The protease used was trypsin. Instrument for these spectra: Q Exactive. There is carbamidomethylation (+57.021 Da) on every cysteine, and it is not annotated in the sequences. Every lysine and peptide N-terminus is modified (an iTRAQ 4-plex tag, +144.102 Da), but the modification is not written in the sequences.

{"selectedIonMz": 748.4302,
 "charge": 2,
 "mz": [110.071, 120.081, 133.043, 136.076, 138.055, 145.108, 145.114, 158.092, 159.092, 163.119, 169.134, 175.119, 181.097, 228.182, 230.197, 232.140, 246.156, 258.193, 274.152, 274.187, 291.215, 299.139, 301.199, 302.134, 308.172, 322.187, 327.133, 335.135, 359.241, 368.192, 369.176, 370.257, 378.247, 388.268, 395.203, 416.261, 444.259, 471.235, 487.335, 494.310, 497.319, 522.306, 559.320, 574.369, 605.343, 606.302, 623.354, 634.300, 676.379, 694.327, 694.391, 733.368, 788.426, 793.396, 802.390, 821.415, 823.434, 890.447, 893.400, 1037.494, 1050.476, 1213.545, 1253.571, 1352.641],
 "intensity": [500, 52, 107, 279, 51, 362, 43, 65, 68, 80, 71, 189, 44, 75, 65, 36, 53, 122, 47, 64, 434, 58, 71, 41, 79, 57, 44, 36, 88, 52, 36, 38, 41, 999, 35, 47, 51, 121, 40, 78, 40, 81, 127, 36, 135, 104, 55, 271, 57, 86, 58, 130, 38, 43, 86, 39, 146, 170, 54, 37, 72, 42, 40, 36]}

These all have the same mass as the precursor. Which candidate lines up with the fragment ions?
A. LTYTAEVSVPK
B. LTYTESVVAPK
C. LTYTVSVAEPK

The answer is A. Ion types: b and y; matched: 10 for A, 6 for B and 6 for C.

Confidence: 0.99
Identified fragments:
mz,ion
136.076,Y immonium
145.108,whole tag
230.197,a1
258.193,b1
274.187,y1-NH3
291.215,y1
302.134,int(TAE)
359.241,b2
370.257,y2-H2O
388.268,y2
487.335,y3
494.310,a3
522.306,b3
574.369,y4
605.343,b4-H2O
623.354,b4
676.379,b5-H2O
694.391,b5
823.434,b6